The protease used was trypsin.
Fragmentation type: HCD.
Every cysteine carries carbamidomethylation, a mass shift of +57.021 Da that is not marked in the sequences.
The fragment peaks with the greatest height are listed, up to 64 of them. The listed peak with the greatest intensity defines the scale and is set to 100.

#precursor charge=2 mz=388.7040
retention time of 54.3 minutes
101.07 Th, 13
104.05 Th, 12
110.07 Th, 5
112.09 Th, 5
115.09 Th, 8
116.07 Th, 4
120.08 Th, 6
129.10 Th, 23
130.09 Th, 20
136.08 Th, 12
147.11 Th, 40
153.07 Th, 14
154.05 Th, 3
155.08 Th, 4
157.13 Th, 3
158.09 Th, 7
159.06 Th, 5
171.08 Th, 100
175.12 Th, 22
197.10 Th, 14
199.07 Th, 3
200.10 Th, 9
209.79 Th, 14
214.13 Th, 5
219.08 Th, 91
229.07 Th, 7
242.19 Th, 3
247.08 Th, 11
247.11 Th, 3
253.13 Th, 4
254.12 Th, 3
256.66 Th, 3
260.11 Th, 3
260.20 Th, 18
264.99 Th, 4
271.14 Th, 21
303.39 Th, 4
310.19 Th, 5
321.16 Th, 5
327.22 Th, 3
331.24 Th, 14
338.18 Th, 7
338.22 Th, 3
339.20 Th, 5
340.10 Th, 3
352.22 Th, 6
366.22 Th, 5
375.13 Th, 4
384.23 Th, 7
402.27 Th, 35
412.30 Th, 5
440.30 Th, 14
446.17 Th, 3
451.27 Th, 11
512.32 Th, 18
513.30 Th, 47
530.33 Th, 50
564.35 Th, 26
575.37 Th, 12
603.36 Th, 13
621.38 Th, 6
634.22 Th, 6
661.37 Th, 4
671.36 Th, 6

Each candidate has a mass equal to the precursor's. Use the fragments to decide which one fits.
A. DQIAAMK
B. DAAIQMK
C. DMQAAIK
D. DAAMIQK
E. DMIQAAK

Final answer: C, DMQAAIK. Matched fragment ions of the b and y series: 2 for A, 2 for B, 9 for C, 2 for D and 4 for E.

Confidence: 0.99
Ion assignments:
  147.11 y1
  260.20 y2
  331.24 y3
  402.27 y4
  530.33 y5
  661.37 y6
  247.08 b2
  375.13 b3
  446.17 b4
  129.10 y1-H2O
  130.09 y1-NH3
  242.19 y2-H2O
  513.30 y5-NH3
  229.07 b2-H2O
  219.08 a2
  200.10 int. QA
  260.11 int. MQ
  271.14 int. QAA
  384.23 int. QAAI
  101.07 immonium Q
  104.05 immonium M